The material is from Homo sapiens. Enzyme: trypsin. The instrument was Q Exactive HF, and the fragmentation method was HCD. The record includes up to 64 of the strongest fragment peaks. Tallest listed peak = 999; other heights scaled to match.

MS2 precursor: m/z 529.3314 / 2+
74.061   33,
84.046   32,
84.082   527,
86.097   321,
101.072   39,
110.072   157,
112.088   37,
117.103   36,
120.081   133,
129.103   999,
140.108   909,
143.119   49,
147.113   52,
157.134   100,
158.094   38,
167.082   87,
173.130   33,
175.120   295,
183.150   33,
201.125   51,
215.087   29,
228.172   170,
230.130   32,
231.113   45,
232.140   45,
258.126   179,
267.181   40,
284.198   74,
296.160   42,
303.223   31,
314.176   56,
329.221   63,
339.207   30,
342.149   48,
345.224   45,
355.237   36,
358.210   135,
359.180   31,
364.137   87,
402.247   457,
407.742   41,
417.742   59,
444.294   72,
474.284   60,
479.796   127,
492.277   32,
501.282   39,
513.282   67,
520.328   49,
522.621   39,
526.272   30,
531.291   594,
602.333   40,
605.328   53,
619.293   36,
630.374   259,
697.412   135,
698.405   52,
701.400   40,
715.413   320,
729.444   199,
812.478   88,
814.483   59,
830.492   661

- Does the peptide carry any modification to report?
  Negative.

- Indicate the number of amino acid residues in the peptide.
  Residues: 9.

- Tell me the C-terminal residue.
  It is arginine (R).

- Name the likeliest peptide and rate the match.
    VKTVWLVGR (firm, 99%)

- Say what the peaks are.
  175.120 y1; 232.140 y2; 444.294 y4; 630.374 y5; 729.444 y6; 830.492 y7; 479.796 y8^2; 228.172 b2; 329.221 b3; 158.094 y1-NH3; 812.478 y7-H2O; 520.328 precursor-H2O^2; 74.061 immonium T; 84.082 immonium K-NH3; 86.097 immonium L/I; 112.088 immonium R-NH3